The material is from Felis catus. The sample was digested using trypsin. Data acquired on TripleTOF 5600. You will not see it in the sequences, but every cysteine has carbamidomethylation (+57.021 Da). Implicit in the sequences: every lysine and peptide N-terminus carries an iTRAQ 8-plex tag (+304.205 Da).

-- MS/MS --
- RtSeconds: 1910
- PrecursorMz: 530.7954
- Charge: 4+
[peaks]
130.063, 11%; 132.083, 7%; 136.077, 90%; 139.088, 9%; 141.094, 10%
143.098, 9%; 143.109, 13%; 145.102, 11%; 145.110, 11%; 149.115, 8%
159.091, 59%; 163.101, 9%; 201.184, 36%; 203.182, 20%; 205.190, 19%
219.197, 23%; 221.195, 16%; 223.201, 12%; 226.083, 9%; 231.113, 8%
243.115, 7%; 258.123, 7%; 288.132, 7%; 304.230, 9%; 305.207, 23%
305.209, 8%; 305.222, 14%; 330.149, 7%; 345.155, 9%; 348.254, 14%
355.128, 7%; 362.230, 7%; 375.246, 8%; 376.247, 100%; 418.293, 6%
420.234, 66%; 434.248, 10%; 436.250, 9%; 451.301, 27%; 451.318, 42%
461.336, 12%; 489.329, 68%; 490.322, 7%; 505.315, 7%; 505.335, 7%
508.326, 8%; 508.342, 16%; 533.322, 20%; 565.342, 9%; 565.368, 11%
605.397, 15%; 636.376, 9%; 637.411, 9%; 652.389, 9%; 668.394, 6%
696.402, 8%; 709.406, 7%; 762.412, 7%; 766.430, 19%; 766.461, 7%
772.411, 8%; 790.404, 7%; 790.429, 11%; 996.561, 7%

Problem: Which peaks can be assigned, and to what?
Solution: 136.077: imm. Y | 305.209: intact tag | 348.254: a1 | 376.247: b1 | 451.318: y1 | 461.336: a2 | 489.329: b2 | 565.368: y2 | 652.389: b3 | 709.406: b4 | 766.430: b5 | 996.561: b7-H2O

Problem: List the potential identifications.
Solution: ALYGGFTVQNEANK
Certainty: 99%

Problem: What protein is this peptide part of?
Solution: Fibrinogen beta chain (FGB, A0ABI7Z0Z5), residues 394 to 407.